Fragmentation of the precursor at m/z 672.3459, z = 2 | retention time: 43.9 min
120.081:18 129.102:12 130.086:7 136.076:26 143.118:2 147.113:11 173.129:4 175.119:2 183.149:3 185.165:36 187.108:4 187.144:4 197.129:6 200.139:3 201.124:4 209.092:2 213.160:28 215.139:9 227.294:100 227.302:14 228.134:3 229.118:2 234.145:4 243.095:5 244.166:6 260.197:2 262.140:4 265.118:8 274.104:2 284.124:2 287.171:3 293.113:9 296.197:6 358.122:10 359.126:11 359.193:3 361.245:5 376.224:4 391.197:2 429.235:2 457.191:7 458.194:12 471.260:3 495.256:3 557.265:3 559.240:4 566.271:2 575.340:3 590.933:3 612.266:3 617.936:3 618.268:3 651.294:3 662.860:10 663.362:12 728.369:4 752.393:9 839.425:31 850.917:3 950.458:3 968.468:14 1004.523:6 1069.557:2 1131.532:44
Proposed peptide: LVYESGSLNFSK
How sure: 99%
Next best: nothing close
Modifications: none | Formula: C61H94N14O20 | Taxon: Homo sapiens | Residues whose order the peaks leave open: L1-V2, G6-L8, N9-F10
What each peak is: 147.113 is y(1) | 234.145 is y(2) | 495.256 is y(4) | 752.393 is y(7) | 839.425 is y(8) | 968.468 is y(9) | 1131.532 is y(10) | 566.271 is y(10)++ | 213.160 is b(2) | 376.224 is b(3) | 129.102 is y(1)-H2O | 130.086 is y(1)-NH3 | 950.458 is y(9)-H2O | 557.265 is y(10)-H2O++ | 185.165 is a(2) | 173.129 is internal SL-CO | 200.139 is internal LN-CO | 201.124 is internal SL | 228.134 is internal LN | 265.118 is internal YE-CO | 274.104 is internal ESG | 293.113 is internal YE | 120.081 is imm F | 136.076 is imm Y

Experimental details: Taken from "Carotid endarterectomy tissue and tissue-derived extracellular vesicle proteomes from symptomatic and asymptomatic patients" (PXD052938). The sample is from Homo sapiens. Tissue was pulverised and extracted in RIPA buffer. EVs were isolated by collagenase digestion, size exclusion chromatography and density gradient ultracentrifugation. Digestion used the PreOmics iST kit (Lys-C/trypsin). Label-free LC-MS/MS was run on an Orbitrap Exploris 480. Protein cleavage by trypsin. The measurements used Orbitrap Exploris 480 as the mass spectrometer and HCD for fragmentation.